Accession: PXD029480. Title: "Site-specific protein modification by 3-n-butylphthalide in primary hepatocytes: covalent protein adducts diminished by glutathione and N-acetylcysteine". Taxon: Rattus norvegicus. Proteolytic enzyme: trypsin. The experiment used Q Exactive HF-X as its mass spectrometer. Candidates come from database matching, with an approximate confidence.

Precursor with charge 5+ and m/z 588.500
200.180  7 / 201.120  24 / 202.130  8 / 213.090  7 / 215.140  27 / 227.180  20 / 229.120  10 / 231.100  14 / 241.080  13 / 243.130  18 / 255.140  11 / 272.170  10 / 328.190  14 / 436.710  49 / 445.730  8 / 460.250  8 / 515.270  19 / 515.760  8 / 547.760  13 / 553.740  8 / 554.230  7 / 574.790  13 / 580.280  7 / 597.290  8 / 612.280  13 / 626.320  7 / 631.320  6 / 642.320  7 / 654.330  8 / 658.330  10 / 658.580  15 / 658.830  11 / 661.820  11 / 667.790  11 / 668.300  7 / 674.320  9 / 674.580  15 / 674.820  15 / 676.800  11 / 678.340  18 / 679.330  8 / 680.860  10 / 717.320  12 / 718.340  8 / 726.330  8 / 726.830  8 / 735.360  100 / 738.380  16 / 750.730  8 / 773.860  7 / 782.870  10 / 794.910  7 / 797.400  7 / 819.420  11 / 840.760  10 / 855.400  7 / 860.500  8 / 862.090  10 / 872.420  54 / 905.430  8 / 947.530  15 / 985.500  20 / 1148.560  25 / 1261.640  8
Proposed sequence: ILEEGM(ox)AARPEHIDVIYLHGYGWPR
Conf.: 99%
Monoisotopic mass: 2937.4596 Da | Bonds covered: 12 of 24 | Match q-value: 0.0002 | Species: Rattus norvegicus
Annotated peaks: 272.170 y2; 515.270 y4; 678.340 y5; 735.360 y6; 872.420 y7; 436.710 y7(2+); 985.500 y8; 1148.560 y9; 574.790 y9(2+); 1261.640 y10; 631.320 y10(2+); 680.860 y11(2+); 738.380 y12(2+); 794.910 y13(2+); 750.730 y19(3+); 718.340 y6-NH3; 855.400 y7-NH3; 229.120 int ID